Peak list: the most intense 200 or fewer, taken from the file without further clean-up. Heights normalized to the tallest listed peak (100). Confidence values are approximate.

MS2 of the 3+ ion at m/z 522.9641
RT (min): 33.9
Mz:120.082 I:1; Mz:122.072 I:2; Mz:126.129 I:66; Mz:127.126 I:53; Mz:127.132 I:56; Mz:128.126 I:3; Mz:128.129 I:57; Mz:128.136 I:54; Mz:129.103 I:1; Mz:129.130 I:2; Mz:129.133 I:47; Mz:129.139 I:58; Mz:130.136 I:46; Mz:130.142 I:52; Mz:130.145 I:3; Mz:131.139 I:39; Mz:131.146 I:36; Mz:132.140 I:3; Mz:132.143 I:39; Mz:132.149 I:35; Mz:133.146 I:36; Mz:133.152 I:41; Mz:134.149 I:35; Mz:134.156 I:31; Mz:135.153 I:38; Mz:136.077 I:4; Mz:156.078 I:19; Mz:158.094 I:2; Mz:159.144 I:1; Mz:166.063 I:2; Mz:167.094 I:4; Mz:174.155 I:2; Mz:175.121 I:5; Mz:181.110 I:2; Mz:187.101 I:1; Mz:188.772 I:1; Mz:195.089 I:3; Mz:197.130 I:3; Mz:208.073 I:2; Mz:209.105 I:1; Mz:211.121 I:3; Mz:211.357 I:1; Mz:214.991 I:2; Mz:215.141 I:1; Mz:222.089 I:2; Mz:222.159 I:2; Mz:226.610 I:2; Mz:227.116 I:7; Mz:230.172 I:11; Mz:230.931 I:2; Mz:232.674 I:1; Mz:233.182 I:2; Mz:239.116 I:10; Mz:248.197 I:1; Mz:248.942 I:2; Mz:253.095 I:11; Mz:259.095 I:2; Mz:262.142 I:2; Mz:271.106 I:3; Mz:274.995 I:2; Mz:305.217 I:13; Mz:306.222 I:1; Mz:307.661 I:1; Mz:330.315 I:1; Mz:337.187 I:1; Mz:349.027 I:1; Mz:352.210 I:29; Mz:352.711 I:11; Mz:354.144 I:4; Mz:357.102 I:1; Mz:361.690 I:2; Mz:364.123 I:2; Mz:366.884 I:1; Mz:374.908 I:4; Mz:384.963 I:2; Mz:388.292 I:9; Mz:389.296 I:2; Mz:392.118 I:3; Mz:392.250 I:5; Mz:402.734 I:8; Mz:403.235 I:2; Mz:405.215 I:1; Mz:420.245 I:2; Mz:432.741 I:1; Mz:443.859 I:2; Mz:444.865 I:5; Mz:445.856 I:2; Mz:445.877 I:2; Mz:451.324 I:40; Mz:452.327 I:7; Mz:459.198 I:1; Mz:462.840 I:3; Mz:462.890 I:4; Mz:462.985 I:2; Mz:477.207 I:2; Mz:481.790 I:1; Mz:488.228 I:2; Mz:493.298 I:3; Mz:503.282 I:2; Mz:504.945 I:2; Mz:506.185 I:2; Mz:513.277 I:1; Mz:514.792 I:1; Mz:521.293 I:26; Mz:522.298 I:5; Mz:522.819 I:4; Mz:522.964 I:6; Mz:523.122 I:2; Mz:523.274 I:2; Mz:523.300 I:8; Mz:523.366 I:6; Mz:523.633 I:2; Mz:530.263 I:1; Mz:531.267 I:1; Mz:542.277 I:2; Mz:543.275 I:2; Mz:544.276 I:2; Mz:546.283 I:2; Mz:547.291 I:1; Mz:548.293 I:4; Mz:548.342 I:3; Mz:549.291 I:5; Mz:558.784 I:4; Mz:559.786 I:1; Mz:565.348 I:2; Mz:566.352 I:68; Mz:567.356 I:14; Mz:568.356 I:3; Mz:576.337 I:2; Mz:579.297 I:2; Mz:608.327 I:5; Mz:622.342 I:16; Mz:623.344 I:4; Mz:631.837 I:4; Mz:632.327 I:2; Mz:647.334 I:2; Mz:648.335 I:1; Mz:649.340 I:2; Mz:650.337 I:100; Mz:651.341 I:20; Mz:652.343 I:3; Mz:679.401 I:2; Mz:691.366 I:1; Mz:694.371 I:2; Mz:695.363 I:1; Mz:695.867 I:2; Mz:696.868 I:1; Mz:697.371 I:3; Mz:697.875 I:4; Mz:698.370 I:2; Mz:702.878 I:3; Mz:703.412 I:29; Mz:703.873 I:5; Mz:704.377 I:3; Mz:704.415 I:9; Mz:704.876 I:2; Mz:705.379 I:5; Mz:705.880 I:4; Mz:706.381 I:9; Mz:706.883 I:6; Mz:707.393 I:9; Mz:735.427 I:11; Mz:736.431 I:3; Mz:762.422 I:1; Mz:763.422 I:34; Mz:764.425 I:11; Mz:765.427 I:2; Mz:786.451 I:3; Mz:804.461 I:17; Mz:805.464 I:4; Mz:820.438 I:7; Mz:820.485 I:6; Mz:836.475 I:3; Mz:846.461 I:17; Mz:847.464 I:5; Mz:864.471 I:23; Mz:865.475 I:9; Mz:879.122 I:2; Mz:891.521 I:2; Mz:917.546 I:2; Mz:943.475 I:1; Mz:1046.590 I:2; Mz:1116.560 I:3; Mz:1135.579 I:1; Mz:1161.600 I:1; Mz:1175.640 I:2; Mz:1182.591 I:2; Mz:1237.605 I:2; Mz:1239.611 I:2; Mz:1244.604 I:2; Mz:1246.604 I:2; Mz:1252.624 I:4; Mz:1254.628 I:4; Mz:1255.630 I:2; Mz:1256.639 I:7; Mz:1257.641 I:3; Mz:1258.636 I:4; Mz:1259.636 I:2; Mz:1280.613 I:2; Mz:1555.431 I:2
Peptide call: [TMTpro]-SEEITHDK[TMTpro]
Chance of being right: 0.99
Chemical formula: C55[13C]14H113N13[15N]4O23
Precursor error: +10.1 ppm
Intensity explained: 81%
Backbone bonds with an ion: 7 of 7
Protein match: E3 ubiquitin-protein ligase UBR1 (Ubr1, O70481)
Position in protein: 1010-1017
Precursor neutral mass: 1565.870 Da
Residues whose order the peaks leave open: none
Fragment ions: b3 650.34, y2 566.35, reporter ion 126.13, reporter ion 129.14, reporter ion 128.13, reporter ion 127.13, reporter ion 128.14, reporter ion 127.13, reporter ion 130.14, reporter ion 129.13, reporter ion 130.14, reporter ion 133.15, y1 451.32, reporter ion 131.14, reporter ion 132.14, reporter ion 135.15, reporter ion 131.15, reporter ion 133.15, reporter ion 132.15, reporter ion 134.15, b4 763.42, reporter ion 134.16, y3 703.41, y3 2+ 352.21, b2 521.29, b5 864.47, b3 isotope 651.34, b5-H2O 846.46, y4 804.46, a3 622.34, y2 isotope 567.36, cleaved tag 305.22, y3 2+ isotope 352.71, b4 isotope 764.43, HD internal 253.10, a4 735.43, TH internal 239.12, b5 isotope 865.48, y3 isotope 704.42, p 3+ isotope 523.30, y4 2+ 402.73, y1 isotope 452.33, p 3+ 522.96, b1 392.25, b2 isotope 522.30, b5-H2O isotope 847.46, THD internal 354.14, a3 isotope 623.34, b7 2+ 558.78, y4 isotope 805.46, IT-H2O internal 197.13, a5 836.48, a4 isotope 736.43, y4-H2O 786.45, b3 2nd isotope 652.34, TH-CO internal 211.12, y2-H2O 548.34, y2 2nd isotope 568.36, reporter ion 130.15, a2 493.30, b7 1116.56, reporter ion 128.13, reporter ion 132.14, EE internal 259.10, p 3+ 2nd isotope 523.63, y4 2+ isotope 403.24, reporter ion 129.13, y6 1046.59, b3-H2O 632.33, y5 917.55, b2-H2O 503.28, y7 1175.64, b4 2nd isotope 765.43, cleaved tag isotope 306.22, IT internal 215.14, y6-H2O 2+ 514.79

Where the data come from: The sample originates from Mus musculus. Sample details: run type: fraction series; material: cerebellum; fraction: 42. Protease: trypsin. Spectra from Orbitrap Exploris 480, fragmentation method HCD.